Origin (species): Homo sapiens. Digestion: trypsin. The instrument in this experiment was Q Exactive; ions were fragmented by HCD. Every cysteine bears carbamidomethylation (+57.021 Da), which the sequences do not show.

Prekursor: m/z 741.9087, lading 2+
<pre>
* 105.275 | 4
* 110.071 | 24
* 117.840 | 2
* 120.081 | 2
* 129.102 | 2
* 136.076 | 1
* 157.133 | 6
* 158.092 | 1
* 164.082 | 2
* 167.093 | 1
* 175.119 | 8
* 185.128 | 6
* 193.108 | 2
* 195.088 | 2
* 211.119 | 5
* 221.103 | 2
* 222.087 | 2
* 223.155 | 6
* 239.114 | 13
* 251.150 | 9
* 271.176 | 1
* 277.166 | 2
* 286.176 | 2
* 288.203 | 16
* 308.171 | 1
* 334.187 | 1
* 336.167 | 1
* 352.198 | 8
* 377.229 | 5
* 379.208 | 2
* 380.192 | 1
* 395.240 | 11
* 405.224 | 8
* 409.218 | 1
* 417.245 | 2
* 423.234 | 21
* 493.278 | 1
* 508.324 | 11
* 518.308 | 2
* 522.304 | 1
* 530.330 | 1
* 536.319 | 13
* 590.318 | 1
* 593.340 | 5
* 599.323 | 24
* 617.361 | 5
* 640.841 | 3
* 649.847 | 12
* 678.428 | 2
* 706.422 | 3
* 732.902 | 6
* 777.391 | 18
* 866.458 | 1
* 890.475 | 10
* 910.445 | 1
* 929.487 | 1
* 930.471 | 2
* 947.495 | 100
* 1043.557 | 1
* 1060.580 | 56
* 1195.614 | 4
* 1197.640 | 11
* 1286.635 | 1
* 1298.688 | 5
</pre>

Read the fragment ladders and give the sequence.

Taking the precursor at m/z 741.9087 with its charge of 2+, we get a neutral mass of 1481.803 Da.

y ladder, starting at 19.018 for water plus a proton, read from the C-terminus:
y1 175.119: +156.101 = R
y2 288.203: +113.084 = L/I
y3 417.245: +129.042 = E
y4 530.330: +113.085 = L/I
y5 617.361: +87.031 = S
y6 777.391: +160.030 = C(+57.02)
y7 890.475: +113.084 = L/I
y8 947.495: +57.020 = G
y9 1060.580: +113.085 = L/I
y10 1197.640: +137.060 = H
y11 1298.688: +101.048 = T
Taking the last y ion from MH+ leaves 184.12 = perhaps A + L/I (order unknown)

Here is the b series, read from the N-terminus and starting from a proton (1.007):
b2 185.128: +184.121 = perhaps A + L/I (order unknown)
b3 286.176: +101.048 = T
b4 423.234: +137.058 = H
b5 536.319: +113.085 = L/I
b6 593.340: +57.021 = G
b7 706.422: +113.082 = L/I
b8 866.458: +160.036 = C(+57.02)
b ion 1195.614: +329.156 = a gap, not read here
Last b ion to whole peptide (MH+, less water): 269.19 = perhaps L/I + R (order unknown)

Partial sequence: [gap 184.121]THLGLCSLELR. Leu and Ile weigh the same, so both are written L.

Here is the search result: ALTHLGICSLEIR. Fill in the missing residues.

AL accounts for the 184.121 gap (calc. 184.121).
Its calculated mass is 1481.802 Da, and the precursor gives 1481.803.

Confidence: 99%
Assignments: 110.071 -> imm(H) | 157.133 -> a2 | 158.092 -> y1-NH3 | 175.119 -> y1 | 185.128 -> b2 | 211.119 -> int. TH-CO | 221.103 -> int. TH-H2O | 223.155 -> int. HL-CO | 239.114 -> int. TH | 251.150 -> int. HL | 271.176 -> y2-NH3 | 286.176 -> b3 | 288.203 -> y2 | 308.171 -> int. HLG | 334.187 -> int. LTH-H2O | 352.198 -> int. LTH | 380.192 -> y6-H2O++ | 395.240 -> a4 | 405.224 -> b4-H2O | 409.218 -> int. THLG | 417.245 -> y3 | 423.234 -> b4 | 508.324 -> a5 | 518.308 -> b5-H2O | 530.330 -> y4 | 536.319 -> b5 | 590.318 -> y10-H2O++ | 593.340 -> b6 | 599.323 -> y10++ | 617.361 -> y5 | 640.841 -> y11-H2O++ | 649.847 -> y11++ | 678.428 -> a7 | 706.422 -> b7 | 732.902 -> parent-H2O++ | 777.391 -> y6 | 866.458 -> b8 | 890.475 -> y7 | 929.487 -> y8-H2O | 930.471 -> y8-NH3 | 947.495 -> y8 | 1043.557 -> y9-NH3 | 1060.580 -> y9 | 1195.614 -> b11 | 1197.640 -> y10 | 1298.688 -> y11